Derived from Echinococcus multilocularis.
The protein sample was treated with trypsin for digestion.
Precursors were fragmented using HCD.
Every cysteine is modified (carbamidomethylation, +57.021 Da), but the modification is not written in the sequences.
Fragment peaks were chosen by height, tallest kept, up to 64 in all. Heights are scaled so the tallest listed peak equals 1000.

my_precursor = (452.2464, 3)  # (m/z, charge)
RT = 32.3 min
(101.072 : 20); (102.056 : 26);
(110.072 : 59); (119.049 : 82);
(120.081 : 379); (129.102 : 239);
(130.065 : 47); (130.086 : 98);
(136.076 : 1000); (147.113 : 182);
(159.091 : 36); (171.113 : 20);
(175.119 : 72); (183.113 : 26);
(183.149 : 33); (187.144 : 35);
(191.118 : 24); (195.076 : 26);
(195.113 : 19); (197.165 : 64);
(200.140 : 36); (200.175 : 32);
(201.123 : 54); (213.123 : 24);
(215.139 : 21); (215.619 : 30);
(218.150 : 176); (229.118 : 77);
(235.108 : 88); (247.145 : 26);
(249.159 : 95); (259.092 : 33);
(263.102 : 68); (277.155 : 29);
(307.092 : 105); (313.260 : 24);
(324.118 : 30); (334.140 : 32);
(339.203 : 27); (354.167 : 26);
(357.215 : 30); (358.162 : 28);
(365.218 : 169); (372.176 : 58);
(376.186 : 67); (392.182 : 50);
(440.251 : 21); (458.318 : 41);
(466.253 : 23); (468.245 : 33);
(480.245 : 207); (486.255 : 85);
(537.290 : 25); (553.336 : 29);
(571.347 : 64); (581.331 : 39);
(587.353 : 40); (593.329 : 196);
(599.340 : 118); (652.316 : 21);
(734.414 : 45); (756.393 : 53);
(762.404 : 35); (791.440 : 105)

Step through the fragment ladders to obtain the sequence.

Precursor m/z = 452.2464, charge = 3+, neutral mass = 1353.717 Da.

y ions: C-terminus first, starting mass water plus a proton (19.018):
y1 147.113: +128.095 = K
y2 218.150: +71.037 = A
y3 365.218: +147.068 = F
y4 480.245: +115.027 = D
y5 593.329: +113.084 = L/I
y6 756.393: +163.064 = Y
Final y -> MH+: 598.33 = a stretch that the mass alone does not identify

For the b series, read from the N-terminus and start from a proton (1.007):
b? 357.215: +356.208 = a stretch that the mass alone does not identify
b? 486.255: +129.040 = E
b? 599.340: +113.085 = L/I
b? 762.404: +163.064 = Y

Sequence with mass gaps: [gap 356.208]ELYLDFAK. Read L as L or I.

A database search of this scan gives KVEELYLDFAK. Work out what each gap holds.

356.208 Da is KVE, whose residues add up to 356.206.
Its calculated mass is 1353.718 Da, and the precursor gives 1353.717.

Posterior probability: 99%
Fragment ions: E immonium (102.056); F immonium (120.081); y1-H2O+ (129.102); y1-NH3+ (130.086); Y immonium (136.076); y1+ (147.113); y3++ (183.113); y2-H2O+ (200.140); a2+ (200.175); y2-NH3+ (201.123); y2+ (218.150); int(VE) (229.118); int(DF-CO) (235.108); int(LY-CO) (249.159); int(EE) (259.092); int(DF) (263.102); int(LY) (277.155); int(DFA) (334.140); b3-H2O+ (339.203); int(EEL-H2O) (354.167); b3+ (357.215); int(VEE) (358.162); y3+ (365.218); int(EEL) (372.176); int(LDF) (376.186); int(YLD) (392.182); b4-H2O+ (468.245); y4+ (480.245); b4+ (486.255); a5+ (571.347); b5-H2O+ (581.331); y5+ (593.329); b5+ (599.340); y6+ (756.393); b6+ (762.404)